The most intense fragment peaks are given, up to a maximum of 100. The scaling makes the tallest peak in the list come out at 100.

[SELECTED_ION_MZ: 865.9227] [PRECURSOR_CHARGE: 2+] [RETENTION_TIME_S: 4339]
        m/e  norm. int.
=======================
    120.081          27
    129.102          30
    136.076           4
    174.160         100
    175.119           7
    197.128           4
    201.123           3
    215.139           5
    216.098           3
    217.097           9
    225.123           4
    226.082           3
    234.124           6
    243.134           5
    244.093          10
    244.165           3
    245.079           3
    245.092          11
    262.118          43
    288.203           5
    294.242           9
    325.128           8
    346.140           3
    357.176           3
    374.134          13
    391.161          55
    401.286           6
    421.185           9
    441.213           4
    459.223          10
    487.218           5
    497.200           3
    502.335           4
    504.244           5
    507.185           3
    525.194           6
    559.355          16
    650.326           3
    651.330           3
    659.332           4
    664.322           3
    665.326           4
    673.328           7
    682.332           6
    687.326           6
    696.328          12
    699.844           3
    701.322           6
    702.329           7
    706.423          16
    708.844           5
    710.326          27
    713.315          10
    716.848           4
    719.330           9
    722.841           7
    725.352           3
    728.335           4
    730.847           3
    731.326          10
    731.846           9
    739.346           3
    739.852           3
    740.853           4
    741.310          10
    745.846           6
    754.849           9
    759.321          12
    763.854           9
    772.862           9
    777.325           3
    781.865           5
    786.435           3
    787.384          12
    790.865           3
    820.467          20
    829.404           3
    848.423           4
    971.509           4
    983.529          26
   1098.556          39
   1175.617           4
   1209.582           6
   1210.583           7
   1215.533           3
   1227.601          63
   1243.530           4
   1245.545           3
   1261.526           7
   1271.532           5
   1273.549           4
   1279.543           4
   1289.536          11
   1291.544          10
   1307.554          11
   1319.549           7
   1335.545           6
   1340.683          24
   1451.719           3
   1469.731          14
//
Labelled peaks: 175.119 is y1 +R, 288.203 is y2 +L, 401.286 is y3 +L, 502.335 is y4 +T, 559.355 is y5 +G, 706.423 is y6 +F, 820.467 is y7 +N, 983.529 is y8 +Y, 1098.556 is y9 +D, 1227.601 is y10 +E, 1340.683 is y11 +I, 1469.731 is y12 +E, 262.118 is b2 +FN, 391.161 is b3 +E, 504.244 is b4 +I, 1209.582 is y10-H2O, 1210.583 is y10-NH3, 1451.719 is y12-H2O, 245.092 is b2-NH3, 374.134 is b3-NH3, 487.218 is b4-NH3, 234.124 is a2, 197.128 is internal TL-H2O, 215.139 is internal TL, 216.098 is internal NE-CO, 225.123 is internal EI-H2O, 226.082 is internal NE-H2O, 243.134 is internal EI, 244.093 is internal NE, 357.176 is internal NEI, 120.081 is F immonium, 136.076 is Y immonium
Potential peptides:
1) FNEIEDYNFGTLLR, 0.99
Monoisotopic mass: 1729.8312 Da
Precursor error: -0.2 ppm
Intensity explained: 46%
Bond coverage: 12 of 13
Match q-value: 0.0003
Protein: Protein PBDC1 homolog (CAALFM_CR09240CA, A0A1D8PTY0)
Organism: Candida albicans
Neutral mass: 1729.831 Da

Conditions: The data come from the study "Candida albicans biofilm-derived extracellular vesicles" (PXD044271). The biological source of the sample is Candida albicans. Sample details: strain: SC5314; material: biofilm-derived extracellular vesicles; medium: RPMI 1640 with HEPES; time: 48 h biofilm growth. Protein digestion was performed with trypsin. The instrument was Q Exactive HF.